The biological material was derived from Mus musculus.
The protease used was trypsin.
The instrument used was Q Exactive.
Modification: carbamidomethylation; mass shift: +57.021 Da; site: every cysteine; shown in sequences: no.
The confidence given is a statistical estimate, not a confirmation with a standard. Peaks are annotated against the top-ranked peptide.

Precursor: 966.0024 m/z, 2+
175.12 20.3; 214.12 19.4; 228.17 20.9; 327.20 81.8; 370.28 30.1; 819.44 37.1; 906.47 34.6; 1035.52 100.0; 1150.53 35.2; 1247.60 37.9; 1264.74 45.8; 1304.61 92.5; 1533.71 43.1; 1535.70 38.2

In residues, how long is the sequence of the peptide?
The peptide is 18 residues long.

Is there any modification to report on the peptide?
No, none to report.

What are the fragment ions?
y1+: 175.12
y7+: 819.44
y8+: 906.47
y9+: 1035.52
y10+: 1150.53
y11+: 1247.60
y12+: 1304.61
y14+: 1533.71
b2+: 228.17

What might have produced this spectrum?
#1 VKGITQGPDESPSAFLER | 99%

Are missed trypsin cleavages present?
Yes, 1; the enzyme did not cut after K2.

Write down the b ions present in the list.
b2.

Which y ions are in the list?
y1, y7, y8, y9, y10, y11, y12 and y14.

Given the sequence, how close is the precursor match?
The error is +5.5 ppm, given a calculated m/z of 965.9971.